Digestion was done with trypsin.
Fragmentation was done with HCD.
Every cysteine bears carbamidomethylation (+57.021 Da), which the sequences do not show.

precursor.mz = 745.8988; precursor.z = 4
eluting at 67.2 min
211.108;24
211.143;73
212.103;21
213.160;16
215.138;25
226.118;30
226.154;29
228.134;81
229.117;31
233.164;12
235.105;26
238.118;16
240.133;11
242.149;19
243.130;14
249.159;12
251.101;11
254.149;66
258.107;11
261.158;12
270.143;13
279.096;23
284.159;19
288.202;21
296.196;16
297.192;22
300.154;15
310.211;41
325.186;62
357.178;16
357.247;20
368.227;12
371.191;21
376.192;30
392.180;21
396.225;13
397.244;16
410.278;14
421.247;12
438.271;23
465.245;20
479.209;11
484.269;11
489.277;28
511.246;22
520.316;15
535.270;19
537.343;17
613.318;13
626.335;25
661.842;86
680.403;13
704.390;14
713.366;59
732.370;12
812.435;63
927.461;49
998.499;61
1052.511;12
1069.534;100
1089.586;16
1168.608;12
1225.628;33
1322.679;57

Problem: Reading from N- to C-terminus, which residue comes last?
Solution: Arginine [R].

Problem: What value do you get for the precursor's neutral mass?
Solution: 2979.566 Da, calculated as (m/z − 1.00728) × 4.

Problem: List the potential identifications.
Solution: LNPLVSTLSLYDIAGTPGVAADVSHINSR
Posterior probability: 0.99

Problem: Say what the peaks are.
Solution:
* 211.108 = b2-NH3
* 211.143 = int PL
* 212.103 = int NP
* 213.160 = int LV
* 215.138 = int TL
* 228.134 = b2
* 229.117 = int DI
* 242.149 = int IAG
* 251.101 = int YD-CO
* 254.149 = int PGV
* 258.107 = int AAD
* 279.096 = int YD
* 297.192 = a3
* 300.154 = int DIA
* 310.211 = int PLV
* 325.186 = b3
* 357.178 = int DIAG
* 376.192 = y3
* 392.180 = int LYD
* 396.225 = int PGVAA
* 397.244 = int PLVS
* 410.278 = a4
* 421.247 = b4-NH3
* 438.271 = b4
* 479.209 = int SLYD
* 489.277 = y4
* 511.246 = int PGVAAD
* 520.316 = b5-NH3
* 535.270 = y10^2+
* 537.343 = b5
* 613.318 = y12^2+
* 626.335 = y5
* 661.842 = y13^2+
* 713.366 = y6
* 732.370 = y15-NH3^2+
* 812.435 = y7
* 927.461 = y8
* 998.499 = y9
* 1052.511 = y10-NH3
* 1069.534 = y10
* 1168.608 = y11
* 1225.628 = y12
* 1322.679 = y13